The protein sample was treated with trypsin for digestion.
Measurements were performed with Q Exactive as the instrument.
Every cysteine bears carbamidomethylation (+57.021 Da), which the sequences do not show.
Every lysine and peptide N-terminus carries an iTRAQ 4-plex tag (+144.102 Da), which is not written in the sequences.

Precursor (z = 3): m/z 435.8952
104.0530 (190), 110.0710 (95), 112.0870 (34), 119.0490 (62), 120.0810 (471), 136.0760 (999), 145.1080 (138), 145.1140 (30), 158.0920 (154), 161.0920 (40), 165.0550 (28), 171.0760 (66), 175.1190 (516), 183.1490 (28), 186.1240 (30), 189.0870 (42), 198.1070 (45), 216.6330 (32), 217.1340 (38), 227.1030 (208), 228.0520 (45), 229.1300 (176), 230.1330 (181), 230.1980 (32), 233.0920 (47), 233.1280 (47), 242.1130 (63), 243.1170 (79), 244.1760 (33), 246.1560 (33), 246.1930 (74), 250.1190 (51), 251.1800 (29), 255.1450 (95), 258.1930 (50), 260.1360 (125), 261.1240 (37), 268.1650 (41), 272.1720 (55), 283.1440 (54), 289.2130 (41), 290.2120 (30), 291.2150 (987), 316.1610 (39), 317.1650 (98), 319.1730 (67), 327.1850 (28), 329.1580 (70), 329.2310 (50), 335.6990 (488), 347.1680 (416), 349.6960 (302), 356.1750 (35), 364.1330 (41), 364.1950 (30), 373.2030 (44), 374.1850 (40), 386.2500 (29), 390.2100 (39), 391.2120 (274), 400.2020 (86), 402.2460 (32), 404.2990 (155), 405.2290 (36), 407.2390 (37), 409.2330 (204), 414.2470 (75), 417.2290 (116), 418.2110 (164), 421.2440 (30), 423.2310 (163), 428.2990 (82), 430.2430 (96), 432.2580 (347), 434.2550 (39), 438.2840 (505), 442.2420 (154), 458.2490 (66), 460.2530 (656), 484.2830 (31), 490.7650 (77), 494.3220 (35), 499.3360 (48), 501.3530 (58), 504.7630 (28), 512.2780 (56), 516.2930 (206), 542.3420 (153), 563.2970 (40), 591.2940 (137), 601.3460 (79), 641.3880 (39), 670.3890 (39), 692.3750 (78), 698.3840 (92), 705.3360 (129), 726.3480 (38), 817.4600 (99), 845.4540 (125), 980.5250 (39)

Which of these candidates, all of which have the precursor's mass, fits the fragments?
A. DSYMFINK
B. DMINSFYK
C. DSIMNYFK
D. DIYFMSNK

The peptide is DSIMNYFK (C). Per candidate, the matched b and y ions number 3 for A, 5 for B, 8 for C and 2 for D.

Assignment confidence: 0.99
Fragment annotation:
136.08,Y immonium
291.22,y1
460.25,b3
438.28,y2
120.08,F immonium
347.17,b2
432.26,a3
104.05,M immonium
442.24,b3-H2O
145.11,tag ion
591.29,b4
705.34,b5
260.14,b1
601.35,y3
329.16,b2-H2O
319.17,a2
563.30,a4